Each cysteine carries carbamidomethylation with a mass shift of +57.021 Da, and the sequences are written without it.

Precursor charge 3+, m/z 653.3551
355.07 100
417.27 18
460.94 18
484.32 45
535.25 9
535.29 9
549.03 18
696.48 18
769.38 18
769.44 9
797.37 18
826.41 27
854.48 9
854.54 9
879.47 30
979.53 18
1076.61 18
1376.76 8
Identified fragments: b3 = 417.27; y4 = 484.32; y6 = 696.48; b6 = 826.41; y8 = 854.54; parent++ = 979.53
Interpretation: RIFFFDYDGTLVPIVR
P(correct): 90%
Modified residues: none
Elemental formula: C95H140N22O23
Share of listed intensity explained: 34%
Bonds covered: 5 of 15
Precursor neutral mass: 1957.043 Da

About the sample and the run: Recorded for this sample: organism: Schwanniomyces etchellsii; strain: CECT 11406; material: yeast cells. Cleavage enzyme: trypsin. The instrument was TripleTOF 6600+.